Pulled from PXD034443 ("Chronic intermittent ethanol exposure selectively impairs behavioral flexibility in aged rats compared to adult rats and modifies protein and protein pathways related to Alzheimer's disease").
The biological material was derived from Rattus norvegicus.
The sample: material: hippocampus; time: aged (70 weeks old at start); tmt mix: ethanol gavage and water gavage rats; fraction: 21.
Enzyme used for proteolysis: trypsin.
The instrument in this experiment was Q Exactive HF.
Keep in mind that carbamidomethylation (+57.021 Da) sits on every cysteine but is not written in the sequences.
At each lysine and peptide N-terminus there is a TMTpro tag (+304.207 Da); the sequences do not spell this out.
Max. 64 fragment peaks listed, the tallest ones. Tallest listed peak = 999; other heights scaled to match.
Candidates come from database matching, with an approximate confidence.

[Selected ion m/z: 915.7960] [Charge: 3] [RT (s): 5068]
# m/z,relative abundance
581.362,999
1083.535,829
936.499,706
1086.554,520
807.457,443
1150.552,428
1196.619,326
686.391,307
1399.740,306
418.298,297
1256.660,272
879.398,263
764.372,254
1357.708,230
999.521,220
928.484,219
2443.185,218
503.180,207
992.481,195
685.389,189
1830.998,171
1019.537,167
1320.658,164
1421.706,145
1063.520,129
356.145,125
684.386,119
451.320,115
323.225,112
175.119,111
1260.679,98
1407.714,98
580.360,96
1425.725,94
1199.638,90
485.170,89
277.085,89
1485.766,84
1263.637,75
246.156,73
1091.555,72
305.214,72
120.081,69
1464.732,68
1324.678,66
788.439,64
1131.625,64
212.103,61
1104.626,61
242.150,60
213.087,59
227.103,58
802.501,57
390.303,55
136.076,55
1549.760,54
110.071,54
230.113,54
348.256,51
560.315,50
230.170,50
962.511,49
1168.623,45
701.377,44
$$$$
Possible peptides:
- IYPEEM(ox)IQTGISAIDGM(ox)NSIAR (prob. 99%)
Modifications: oxidation on M6 and oxidation on M17
Monoisotopic mass: 2744.3686 Da
Share of listed intensity explained: 78%
Bond coverage: 17 of 21
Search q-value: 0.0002
Source protein: V-type proton ATPase subunit B, brain isoform (Atp6v1b2, P62815)
Organism: Rattus norvegicus
Precursor neutral mass: 2744.366 Da
Order not shown by the fragments: P3-E4, G16-M17, N18-I20
Labelled peaks: 136.08 -> Imm-Y, 175.12 -> y1, 212.10 -> QT-H2O internal, 227.10 -> PE internal, 230.11 -> QT internal, 242.15 -> IQ internal, 246.16 -> y2, 277.09 -> EM(ox) internal, 305.21 -> cleaved tag, 356.15 -> PEE internal, 390.30 -> a1, 418.30 -> b1, 503.18 -> PEEM(ox) internal, 560.32 -> y5, 581.36 -> b2, 764.37 -> y7, 807.46 -> b4, 879.40 -> y8, 928.48 -> y9-CH4SO, 936.50 -> b5, 992.48 -> y9, 999.52 -> y10-CH4SO, 1019.54 -> b6-CH4SO, 1063.52 -> y10, 1083.54 -> b6, 1086.55 -> y11-CH4SO, 1150.55 -> y11, 1168.62 -> a7, 1196.62 -> b7, 1199.64 -> y12-CH4SO, 1256.66 -> y13-CH4SO, 1260.68 -> b8-CH4SO, 1263.64 -> y12, 1320.66 -> y13, 1324.68 -> b8, 1357.71 -> y14-CH4SO, 1407.71 -> b9-H2O, 1421.71 -> y14, 1425.73 -> b9, 1464.73 -> b10-H2O, 1485.77 -> y15-CH4SO, 1549.76 -> y15